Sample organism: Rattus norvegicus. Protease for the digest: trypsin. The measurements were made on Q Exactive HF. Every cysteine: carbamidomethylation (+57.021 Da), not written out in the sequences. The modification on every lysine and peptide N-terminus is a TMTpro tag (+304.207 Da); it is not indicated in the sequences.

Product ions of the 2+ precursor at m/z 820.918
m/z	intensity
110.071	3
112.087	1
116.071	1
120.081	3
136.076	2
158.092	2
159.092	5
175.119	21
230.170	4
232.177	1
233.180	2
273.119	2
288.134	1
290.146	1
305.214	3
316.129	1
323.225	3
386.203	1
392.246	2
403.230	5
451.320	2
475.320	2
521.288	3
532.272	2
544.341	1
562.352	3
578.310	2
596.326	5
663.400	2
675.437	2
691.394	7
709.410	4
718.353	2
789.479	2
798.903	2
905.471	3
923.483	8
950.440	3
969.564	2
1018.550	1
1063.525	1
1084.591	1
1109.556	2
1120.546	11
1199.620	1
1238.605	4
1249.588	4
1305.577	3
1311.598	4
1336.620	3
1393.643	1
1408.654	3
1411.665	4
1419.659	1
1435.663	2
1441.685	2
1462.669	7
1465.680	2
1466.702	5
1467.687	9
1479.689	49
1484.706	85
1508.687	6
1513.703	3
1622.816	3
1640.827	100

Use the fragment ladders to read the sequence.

Precursor m/z 820.918 at 2+ works out to 1639.821 Da neutral mass.

With water plus a proton (19.018) as the starting point, the y ladder from the C-terminus reads:
y1 175.119: +156.101 = R
y2 290.146: +115.027 = D
y3 403.230: +113.084 = L/I
y4 532.272: +129.042 = E
y5 718.353: +186.081 = W
y7 950.440: +232.087 = perhaps M + T (order unknown)
y8 1063.525: +113.085 = L/I
y9 1120.546: +57.021 = G
y10 1249.588: +129.042 = E
Remaining mass between the last y ion and MH+: 391.24 = S with the terminal +304.21

b ladder as read from the N-terminus, with a proton (1.007) as the base:
b1 392.246: +391.239 = S with the terminal +304.21
b2 521.288: +129.042 = E
b3 578.310: +57.022 = G
b4 691.394: +113.084 = L/I
b6 923.483: +232.089 = perhaps M + T (order unknown)
b7 1109.556: +186.073 = W
b8 1238.605: +129.049 = E
Step from the final b ion to the whole peptide (MH+ - H2O): 384.21 = unidentified residues

Reading, N- to C-terminus: SEGL[232.089]WELDR (unresolved stretches are given as masses). Read L as L or I.

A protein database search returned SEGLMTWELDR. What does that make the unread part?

MT weighs 232.088, for the gap of 232.089.
The peptide's calculated mass is 1639.820 Da.

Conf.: secure
What each peak is: y1 (175.12) | y2 (290.15) | y3 (403.23) | y4 (532.27) | y5 (718.35) | y7 (950.44) | y8 (1063.53) | y9 (1120.55) | y10 (1249.59) | b1 (392.25) | b2 (521.29) | b3 (578.31) | b4 (691.39) | b6 (923.48) | b7 (1109.56) | b8 (1238.61) | y1-NH3 (158.09) | y2-NH3 (273.12) | y3-NH3 (386.20) | b6-H2O (905.47) | a4 (663.40) | prec (1640.83) | imm(R-NH3) (112.09) | imm(W) (159.09) | tag ion (305.21)